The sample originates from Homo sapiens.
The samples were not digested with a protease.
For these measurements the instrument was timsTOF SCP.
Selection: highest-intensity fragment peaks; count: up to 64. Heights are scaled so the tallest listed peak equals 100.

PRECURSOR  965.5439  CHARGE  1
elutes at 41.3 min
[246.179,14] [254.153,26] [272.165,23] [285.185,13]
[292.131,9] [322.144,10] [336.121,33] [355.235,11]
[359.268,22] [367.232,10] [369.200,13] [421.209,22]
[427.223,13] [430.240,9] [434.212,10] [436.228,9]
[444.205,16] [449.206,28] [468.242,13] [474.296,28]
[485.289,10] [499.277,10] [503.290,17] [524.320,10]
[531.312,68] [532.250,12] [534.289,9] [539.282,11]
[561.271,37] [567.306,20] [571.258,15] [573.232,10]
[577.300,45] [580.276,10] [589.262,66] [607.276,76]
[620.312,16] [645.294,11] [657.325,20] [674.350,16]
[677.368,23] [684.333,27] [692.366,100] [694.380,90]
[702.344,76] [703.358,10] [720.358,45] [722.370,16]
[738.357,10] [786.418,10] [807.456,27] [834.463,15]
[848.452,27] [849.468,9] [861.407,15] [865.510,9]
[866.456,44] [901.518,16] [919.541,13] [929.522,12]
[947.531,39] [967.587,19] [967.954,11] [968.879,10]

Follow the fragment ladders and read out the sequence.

Precursor (1+) at m/z 965.5439: neutral mass 964.537 Da.

The y ladder begins at 19.018 (water plus a proton) and is read from the C-terminus:
y2 246.179: +227.161 = a gap that could be K + V
y3 359.268: +113.089 = L/I
y4 474.296: +115.028 = D
y5 531.312: +57.016 = G
y6 694.380: +163.068 = Y
y7 807.456: +113.076 = L/I
MH+ minus the last y ion: 158.09 = a gap that could be A + S, or G + T

b fragments, read from the N-terminus, starting with one proton (1.007):
b(n) 272.165: +271.158 = an open gap
b(n) 607.276: +335.111 = an open gap
b(n) 720.358: +113.082 = L/I
b(n) 848.452: +128.094 = K
From the final b ion to the full peptide (MH+, water subtracted): 99.08 = V

Sequence with mass gaps: <gap 158.09>LYGDLKV. L stands for leucine or isoleucine, which have the same mass.

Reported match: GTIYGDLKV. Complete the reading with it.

The gap of 158.09 is GT, calculated 158.069.
Its calculated mass is 964.523 Da, and the precursor gives 964.537.

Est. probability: 0.99
Ions assigned:
| m/z | ion |
|---|---|
| 246.179 | y2 |
| 359.268 | y3 |
| 474.296 | y4 |
| 531.312 | y5 |
| 694.380 | y6 |
| 807.456 | y7 |
| 272.165 | b3 |
| 607.276 | b6 |
| 720.358 | b7 |
| 848.452 | b8 |
| 677.368 | y6-NH3 |
| 589.262 | b6-H2O |
| 702.344 | b7-H2O |
| 692.366 | a7 |
| 947.531 | precursor-H2O |
| 336.121 | int YGD |
| 449.206 | int IYGD |
| 703.358 | b7-H2O 13C |
| 849.468 | b8 13C |